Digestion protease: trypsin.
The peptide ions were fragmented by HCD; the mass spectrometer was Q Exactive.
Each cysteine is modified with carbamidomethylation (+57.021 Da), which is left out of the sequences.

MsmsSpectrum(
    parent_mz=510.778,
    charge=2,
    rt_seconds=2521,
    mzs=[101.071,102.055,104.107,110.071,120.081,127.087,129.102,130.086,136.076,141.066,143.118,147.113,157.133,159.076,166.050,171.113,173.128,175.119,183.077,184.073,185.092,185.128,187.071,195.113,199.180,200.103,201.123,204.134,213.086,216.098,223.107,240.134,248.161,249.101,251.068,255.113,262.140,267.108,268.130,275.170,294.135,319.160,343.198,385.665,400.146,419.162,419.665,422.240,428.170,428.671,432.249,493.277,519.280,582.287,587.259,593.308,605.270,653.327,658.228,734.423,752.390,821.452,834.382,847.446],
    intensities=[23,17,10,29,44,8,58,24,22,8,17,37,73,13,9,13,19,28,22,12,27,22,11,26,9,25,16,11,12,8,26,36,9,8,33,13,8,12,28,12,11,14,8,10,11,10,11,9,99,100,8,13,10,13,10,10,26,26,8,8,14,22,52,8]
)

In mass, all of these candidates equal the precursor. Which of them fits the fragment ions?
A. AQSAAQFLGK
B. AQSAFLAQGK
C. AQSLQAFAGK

Select C (AQSLQAFAGK). b and y ions matched in the spectrum: 5 for A, 5 for B and 8 for C.

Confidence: 0.99
Fragment annotation: imm Q (101.07); imm F (120.08); y1-H2O (129.10); y1-NH3 (130.09); y1 (147.11); b2-NH3 (183.08); b2 (200.10); y2 (204.13); y3 (275.17); y4 (422.24); y5 (493.28); b6-NH3 (582.29); y7 (734.42); y8 (821.45)